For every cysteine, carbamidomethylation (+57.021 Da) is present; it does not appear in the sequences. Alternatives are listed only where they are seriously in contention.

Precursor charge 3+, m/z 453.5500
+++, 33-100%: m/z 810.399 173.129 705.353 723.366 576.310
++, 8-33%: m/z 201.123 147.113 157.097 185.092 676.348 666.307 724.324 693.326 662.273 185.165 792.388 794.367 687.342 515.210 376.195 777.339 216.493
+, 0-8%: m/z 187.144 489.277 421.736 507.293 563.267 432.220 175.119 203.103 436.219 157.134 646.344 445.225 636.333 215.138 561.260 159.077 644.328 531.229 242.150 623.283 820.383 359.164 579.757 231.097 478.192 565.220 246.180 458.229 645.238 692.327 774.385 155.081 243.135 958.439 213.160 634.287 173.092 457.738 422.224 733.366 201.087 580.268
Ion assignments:
  147.11 y1 +K
  531.23 y4 +HCS
  644.33 y5 +L
  958.44 y8 +DAQ
  579.76 y10++ +AE
  623.28 y11++ +S
  201.12 b2 +LS
  810.40 b8-H2O
  173.13 a2
Best hit: LSAEDAQLHCSK, confident
PTMs: only the fixed ones
Mass error: -1.1 ppm
Share of listed intensity explained: 34%
Protein match: CD93 molecule (CD93, E1BGJ5)
Protein's organism: Bos taurus

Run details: Taxon: Bos taurus. Conditions of this sample: material: testes parenchyma. Proteins were proteolysed with trypsin. Fragment spectra were generated by HCD and measured on Q Exactive.